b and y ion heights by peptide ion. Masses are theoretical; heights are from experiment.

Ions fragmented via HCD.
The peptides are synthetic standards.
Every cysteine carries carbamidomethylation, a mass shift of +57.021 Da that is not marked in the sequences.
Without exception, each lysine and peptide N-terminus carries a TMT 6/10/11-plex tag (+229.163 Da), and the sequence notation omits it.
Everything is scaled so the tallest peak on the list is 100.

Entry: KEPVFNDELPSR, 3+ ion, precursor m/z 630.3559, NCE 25
[
175.119   13% (y1)
262.151   2% (y2)
294.218   6% (b1²⁺)
358.739   100% (b2²⁺)
359.204   7% (y3)
407.265   6% (b3²⁺)
456.800   29% (b4²⁺)
472.288   37% (y4)
530.334   19% (b5²⁺)
601.330   48% (y5)
644.869   85% (b7²⁺)
709.390   64% (b8²⁺)
716.357   4% (y6)
765.932   37% (b9²⁺)
830.400   9% (y7)
857.974   10% (b11²⁺)
912.592   2% (b4)
977.469   14% (y8)
1076.537   1% (y9)
1173.590   27% (y10)
1302.632   2% (y11)
]

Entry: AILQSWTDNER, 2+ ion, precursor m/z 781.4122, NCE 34
[
175.119   48% (y1)
301.207   73% (b1)
304.162   6% (y2)
414.291   66% (b2)
418.204   100% (y3)
527.375   37% (b3)
533.231   6% (y4)
634.279   7% (y5)
655.434   31% (b4)
742.466   22% (b5)
820.358   7% (y6)
907.390   14% (y7)
928.545   6% (b6)
1029.593   4% (b7)
1035.449   11% (y8)
1144.620   17% (b8)
1148.533   19% (y9)
1258.663   2% (b9)
1261.617   11% (y10)
1387.706   4% (b10)
]

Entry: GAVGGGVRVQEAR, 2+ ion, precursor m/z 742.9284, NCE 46
[
175.119   100% (y1)
246.156   88% (y2)
287.192   57% (b1)
358.229   80% (b2)
375.199   7% (y3)
442.269   10% (b8²⁺)
457.297   35% (b3)
503.257   9% (y4)
514.319   17% (b4)
555.833   5% (b10²⁺)
571.340   19% (b5)
602.326   15% (y5)
620.354   11% (b11²⁺)
628.362   68% (b6)
655.873   3% (b12²⁺)
727.430   28% (b7)
758.427   3% (y6)
883.531   3% (b8)
971.538   8% (y9)
982.600   3% (b9)
1028.560   6% (y10)
1127.628   5% (y11)
1239.701   13% (b11)
]

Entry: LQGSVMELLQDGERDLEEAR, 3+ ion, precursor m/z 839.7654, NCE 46
[
175.119   74% (y1)
246.156   100% (y2)
343.254   47% (b1)
375.199   23% (y3)
444.730   7% (y7²⁺)
471.313   26% (b2)
504.241   9% (y4)
528.334   18% (b3)
537.762   20% (y9²⁺)
615.366   50% (b4)
617.325   34% (y5)
714.435   42% (b5)
732.352   14% (y6)
772.389   2% (y13²⁺)
845.475   20% (b6)
974.518   21% (b7)
1074.517   1% (y9)
1087.602   4% (b8)
]

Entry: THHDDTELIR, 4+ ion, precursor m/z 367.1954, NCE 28
[
144.605   1% (y2²⁺)
175.119   46% (y1)
201.147   5% (y3²⁺)
234.642   1% (b2²⁺)
240.792   2% (b4³⁺)
279.135   9% (b5³⁺)
288.203   95% (y2)
303.172   19% (b3²⁺)
312.817   2% (b6³⁺)
331.218   7% (b1)
360.685   55% (b4²⁺)
401.287   83% (y3)
418.198   100% (b5²⁺)
468.277   42% (b2)
468.722   32% (b6²⁺)
530.330   7% (y4)
533.244   20% (b7²⁺)
605.336   5% (b3)
720.363   1% (b4)
]

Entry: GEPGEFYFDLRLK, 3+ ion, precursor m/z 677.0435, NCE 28
[
287.192   2% (b1)
323.234   1% (y3²⁺)
376.276   8% (y1)
379.776   100% (y4²⁺)
416.234   16% (b2)
437.290   1% (y5²⁺)
489.360   9% (y2)
570.308   1% (b4)
665.890   8% (y8²⁺)
699.351   10% (b5)
758.545   3% (y4)
770.885   4% (b11²⁺)
807.448   22% (y11²⁺)
827.427   1% (b12²⁺)
846.419   8% (b6)
871.969   1% (y12²⁺)
1009.483   4% (b7)
1156.551   1% (b8)
1271.578   26% (b9)
]

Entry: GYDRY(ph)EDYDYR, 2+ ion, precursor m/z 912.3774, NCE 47
[
175.119   42% (y1)
287.192   12% (b1)
338.182   100% (y2)
450.255   6% (b2)
453.209   1% (y3)
547.231   2% (b6²⁺)
565.282   19% (b3)
604.745   2% (b7²⁺)
616.273   4% (y4)
721.383   1% (b4)
825.322   1% (b10²⁺)
]

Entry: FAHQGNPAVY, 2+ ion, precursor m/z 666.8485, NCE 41
[
182.081   5% (y1)
281.150   4% (y2)
377.239   19% (b1)
385.711   43% (b5²⁺)
442.732   100% (b6²⁺)
448.276   67% (b2)
491.259   26% (b7²⁺)
526.777   2% (b8²⁺)
585.335   85% (b3)
713.393   13% (b4)
770.415   9% (b5)
884.458   24% (b6)
981.510   1% (b7)
]

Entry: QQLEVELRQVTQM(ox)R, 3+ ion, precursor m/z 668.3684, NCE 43
[
175.119   92% (y1)
358.229   80% (b1)
486.287   99% (b2)
524.290   3% (y8²⁺)
599.371   54% (b3)
613.359   26% (b8²⁺)
677.388   16% (b9²⁺)
726.922   8% (b10²⁺)
728.414   100% (b4)
777.446   7% (b11²⁺)
827.482   50% (b5)
841.475   7% (b12²⁺)
956.525   29% (b6)
1069.609   8% (b7)
]